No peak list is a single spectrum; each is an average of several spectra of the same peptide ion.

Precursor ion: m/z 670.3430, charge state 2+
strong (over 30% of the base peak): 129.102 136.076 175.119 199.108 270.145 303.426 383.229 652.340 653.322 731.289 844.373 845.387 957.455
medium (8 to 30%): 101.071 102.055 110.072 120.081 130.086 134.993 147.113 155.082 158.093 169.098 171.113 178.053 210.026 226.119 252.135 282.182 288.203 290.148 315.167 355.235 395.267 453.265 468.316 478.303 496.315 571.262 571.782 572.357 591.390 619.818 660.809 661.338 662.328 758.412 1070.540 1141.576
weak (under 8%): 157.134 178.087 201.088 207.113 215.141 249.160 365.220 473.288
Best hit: TPALLLC[+57.0215]GSHDR (very high, 99%)
Chemical formula: C56H94N18O18S
Explained intensity: 58%
Bond coverage: 9 of 11
Order taken from the database: G8-H10
Matched peaks: 110.07 is imm. H, 158.09 is y1-NH3, 169.10 is PA internal, 171.11 is a2, 175.12 is y1, 199.11 is b2, 252.14 is b3-H2O, 270.15 is b3, 282.18 is PAL internal, 290.15 is y2, 355.24 is a4, 365.22 is b4-H2O, 383.23 is b4, 395.27 is PALL internal, 468.32 is a5, 478.30 is b5-H2O, 496.32 is b5, 571.26 is y5, 591.39 is b6-H2O, 619.82 is y11^2, 661.34 is prec-H2O^2, 731.29 is y6, 844.37 is y7, 845.39 is y7+i, 957.46 is y8, 1070.54 is y9, 1141.58 is y10

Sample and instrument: The specimen is from Escherichia coli. Ion dissociation was performed by HCD.